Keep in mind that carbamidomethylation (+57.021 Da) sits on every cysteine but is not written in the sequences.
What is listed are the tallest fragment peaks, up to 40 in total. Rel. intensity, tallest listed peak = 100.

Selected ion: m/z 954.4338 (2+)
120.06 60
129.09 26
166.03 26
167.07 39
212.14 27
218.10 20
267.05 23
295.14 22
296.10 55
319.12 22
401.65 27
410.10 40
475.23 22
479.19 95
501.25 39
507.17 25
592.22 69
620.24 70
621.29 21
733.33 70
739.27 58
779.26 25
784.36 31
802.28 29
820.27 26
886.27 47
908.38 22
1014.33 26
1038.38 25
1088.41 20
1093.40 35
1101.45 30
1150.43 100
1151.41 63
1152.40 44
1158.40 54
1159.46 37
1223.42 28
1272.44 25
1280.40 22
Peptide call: FFDANYGGQEYDALAAR
Reliability: strong
Monoisotopic mass: 1906.8486 Da; Bond coverage: 7 of 16; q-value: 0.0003
Annotation: 501.25 = y(5) | 779.26 = y(7) | 908.38 = y(8) | 1093.40 = y(10) | 1150.43 = y(11) | 295.14 = b(2) | 410.10 = b(3) | 267.05 = a(2) | 1151.41 = y(11) iso1

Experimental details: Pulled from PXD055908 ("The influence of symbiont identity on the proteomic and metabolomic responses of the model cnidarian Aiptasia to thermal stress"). This sample is of Exaiptasia diaphana origin. Recorded for this sample: material: host tissue fraction (symbionts removed). The proteins underwent trypsin digestion. Mass spectrometer: Orbitrap Fusion Lumos. Fragmentation method: HCD. Fragments were measured at unit resolution, so match them within 0.5 m/z.